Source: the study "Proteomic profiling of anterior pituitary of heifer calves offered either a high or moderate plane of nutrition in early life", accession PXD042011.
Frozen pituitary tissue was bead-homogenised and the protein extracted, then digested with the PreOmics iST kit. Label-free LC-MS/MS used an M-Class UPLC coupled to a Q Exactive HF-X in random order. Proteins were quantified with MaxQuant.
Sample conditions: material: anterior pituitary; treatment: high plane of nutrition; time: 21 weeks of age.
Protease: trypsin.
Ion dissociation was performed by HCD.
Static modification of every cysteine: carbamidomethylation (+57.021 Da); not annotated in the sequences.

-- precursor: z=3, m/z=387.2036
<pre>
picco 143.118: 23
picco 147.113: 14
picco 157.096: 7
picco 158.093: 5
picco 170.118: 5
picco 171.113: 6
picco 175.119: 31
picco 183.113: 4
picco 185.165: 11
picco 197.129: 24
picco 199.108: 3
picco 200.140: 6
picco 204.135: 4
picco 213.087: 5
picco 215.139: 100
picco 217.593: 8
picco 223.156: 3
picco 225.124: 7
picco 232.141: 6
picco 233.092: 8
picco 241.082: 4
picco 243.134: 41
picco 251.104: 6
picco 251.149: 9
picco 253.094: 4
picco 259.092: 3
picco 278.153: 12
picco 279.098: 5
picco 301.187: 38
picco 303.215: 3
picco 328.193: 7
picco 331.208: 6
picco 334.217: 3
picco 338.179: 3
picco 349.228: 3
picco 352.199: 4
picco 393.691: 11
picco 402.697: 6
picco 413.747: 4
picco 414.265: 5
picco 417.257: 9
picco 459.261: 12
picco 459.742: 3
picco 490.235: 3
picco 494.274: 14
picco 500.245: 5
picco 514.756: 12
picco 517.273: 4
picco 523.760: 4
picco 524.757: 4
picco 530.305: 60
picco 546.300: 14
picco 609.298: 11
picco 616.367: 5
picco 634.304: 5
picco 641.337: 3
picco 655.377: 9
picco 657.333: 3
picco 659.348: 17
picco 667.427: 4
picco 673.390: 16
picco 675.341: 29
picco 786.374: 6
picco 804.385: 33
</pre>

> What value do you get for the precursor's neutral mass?
1158.589 Da, obtained as 3 × (m/z − 1.00728).

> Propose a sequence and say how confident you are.
IEIEEENKR, confident

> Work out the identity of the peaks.
215.139,a2
243.134,b2
804.385,y6
175.119,y1
675.341,y5
546.300,y4
514.756,y8-H2O^2
393.691,y6-H2O^2
417.257,y3
225.124,b2-H2O
786.374,y6-H2O
402.697,y6^2
158.093,y1-NH3
241.082,internal-EE-H2O
523.760,y8^2
657.333,y5-H2O
338.179,y5^2
303.215,y2
259.092,internal-EE

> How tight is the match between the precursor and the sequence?
The theoretical value, m/z 387.2033, yields a relative error of +0.8 ppm.